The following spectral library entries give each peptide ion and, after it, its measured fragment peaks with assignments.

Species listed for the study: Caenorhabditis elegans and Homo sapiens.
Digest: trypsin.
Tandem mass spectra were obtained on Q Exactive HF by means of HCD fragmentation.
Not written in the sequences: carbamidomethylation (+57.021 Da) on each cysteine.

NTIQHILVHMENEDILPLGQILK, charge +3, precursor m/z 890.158
183.150: 13% "int(LP-CO)"
186.087: 6% "int(GQ)"
188.103: 18% "a2"
198.088: 17% "b2-H2O"
199.181: 6%
211.144: 15% "int(LP)"
216.098: 39% "b2"
242.151: 6% "int(IQ)"
251.150: 6% "int(HI)"
260.197: 18% "y2"
268.165: 12% "int(PLG)"
269.105: 6% "int(HM)"
285.191: 15%
299.172: 9% "int(LGQ)"
311.171: 18% "b3-H2O"
329.182: 13% "b3"
368.230: 7%
373.281: 9% "y3"
379.209: 10% "int(IQH)"
396.224: 42% "int(PLGQ)"
463.304: 6% "int(HILV)"
481.317: 6%
492.290: 10%
509.310: 25% "int(PLGQI)"
514.803: 6%
528.802: 19% "b9 2+"
558.362: 19% "y5"
566.305: 7% "a5"
594.305: 21% "b5"
609.783: 6%
622.394: 16% "int(PLGQIL)"
658.845: 11% "b11 2+"
707.380: 23% "b6"
715.864: 7% "b12 2+"
756.264: 10%
768.499: 100% "y7"
780.383: 7% "b13 2+"
820.476: 15% "b7"
828.894: 7% "b14-H2O 2+"
829.389: 19% "b14-NH3 2+"
837.900: 62% "b14 2+"
872.456: 9%
873.447: 7%
875.465: 8% "y15 2+"
880.454: 7%
881.584: 29% "y8"
885.941: 6%
894.444: 24% "b15 2+"
902.508: 6% "b8-NH3"
919.540: 30% "b8"
942.475: 6% "b16-NH3 2+"
950.982: 13% "b16 2+"
968.406: 7%
994.666: 12% "y9"
1056.598: 9% "b9"
1081.497: 7%
1109.697: 12% "y10"
1218.569: 6%
1238.748: 6% "y11"
1352.784: 9% "y12"
1481.822: 9% "y13"
1612.848: 8% "y14"
1749.922: 7% "y15"
1900.989: 7%
P(correct): 99%